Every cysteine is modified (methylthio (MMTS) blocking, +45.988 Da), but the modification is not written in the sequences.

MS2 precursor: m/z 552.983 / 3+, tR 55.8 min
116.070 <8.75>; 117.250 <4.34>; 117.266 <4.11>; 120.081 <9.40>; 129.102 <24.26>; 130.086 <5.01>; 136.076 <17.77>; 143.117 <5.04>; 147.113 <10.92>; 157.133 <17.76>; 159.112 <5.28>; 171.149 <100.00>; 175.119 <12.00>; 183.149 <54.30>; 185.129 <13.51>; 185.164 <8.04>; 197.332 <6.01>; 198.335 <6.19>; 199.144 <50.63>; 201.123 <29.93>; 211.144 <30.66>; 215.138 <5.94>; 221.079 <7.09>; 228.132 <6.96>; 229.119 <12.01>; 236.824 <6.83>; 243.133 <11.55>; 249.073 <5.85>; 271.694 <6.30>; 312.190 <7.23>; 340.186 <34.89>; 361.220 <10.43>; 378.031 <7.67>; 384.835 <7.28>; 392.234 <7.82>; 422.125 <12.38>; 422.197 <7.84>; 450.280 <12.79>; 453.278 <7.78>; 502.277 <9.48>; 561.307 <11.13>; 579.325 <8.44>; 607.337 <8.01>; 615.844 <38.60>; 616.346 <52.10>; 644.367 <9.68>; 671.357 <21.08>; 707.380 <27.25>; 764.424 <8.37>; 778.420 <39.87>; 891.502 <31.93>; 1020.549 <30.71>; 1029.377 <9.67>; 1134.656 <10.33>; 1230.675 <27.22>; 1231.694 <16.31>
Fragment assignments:
y1 +K 147.11
y3 +FR 450.28
y4 +E 579.33
y5 +Q 707.38
y6 +A 778.42
y7 +L 891.50
y8 +E 1020.55
y10 +PL 1230.68
y10(2+) 615.84
b2 +VV 199.14
y1-H2O 129.10
y1-NH3 130.09
y10-NH3(2+) 607.34
y11-H2O(2+) 671.36
a2 171.15
int LA-CO 157.13
int PL-CO 183.15
int LA 185.13
int VE-CO 201.12
int PL 211.14
int LE-CO 215.14
int VE 229.12
int LE 243.13
int EPL 340.19
Imm-F 120.08
y10(2+) isotope 616.35
Putative IDs:
#1 VVVEPLELAQEFRK (secure, 99%)
Molecular formula: C76H125N19O22
Theoretical neutral mass: 1655.9247 Da
Cleavages seen: 9 of 13
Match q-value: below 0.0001
Residues the ladder does not order: V3-E4, P5-L6, F12-R13

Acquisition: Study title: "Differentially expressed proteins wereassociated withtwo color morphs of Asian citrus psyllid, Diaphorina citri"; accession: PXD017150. The sample derives from Diaphorina citri. Digest: trypsin. MS used: Q Exactive.